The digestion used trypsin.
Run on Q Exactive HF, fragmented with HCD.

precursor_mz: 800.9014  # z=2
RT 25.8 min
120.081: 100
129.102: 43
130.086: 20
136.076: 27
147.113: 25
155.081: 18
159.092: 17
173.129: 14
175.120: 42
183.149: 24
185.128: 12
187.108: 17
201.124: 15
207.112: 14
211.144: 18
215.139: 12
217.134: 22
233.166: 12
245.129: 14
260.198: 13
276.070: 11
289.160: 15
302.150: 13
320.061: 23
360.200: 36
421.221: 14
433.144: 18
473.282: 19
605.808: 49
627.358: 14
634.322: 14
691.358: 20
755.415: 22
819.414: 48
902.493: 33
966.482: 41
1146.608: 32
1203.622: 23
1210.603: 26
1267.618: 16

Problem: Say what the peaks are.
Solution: immonium F (120.081), internal GP (155.081), y1 (175.120), internal AL (185.128), b2 (187.108), internal PF-CO (217.134), internal PF (245.129), y2 (289.160), internal FGP (302.150), y3 (360.200), y4 (473.282), y10++ (605.808), y6-CH4SO (627.358), y11++ (634.322), y6 (691.358), y7-CH4SO (755.415), y7 (819.414), y8 (966.482), y10-CH4SO (1146.608), y11-CH4SO (1203.622), y10 (1210.603), y11 (1267.618)

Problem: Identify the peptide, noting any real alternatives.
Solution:
#1 VSFGPFFQM[+15.9949]ALANR (99%)

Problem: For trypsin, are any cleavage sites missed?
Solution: No, none.

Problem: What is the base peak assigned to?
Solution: The identity of the m/z 120.081 peak is immonium F: the immonium ion of phenylalanine.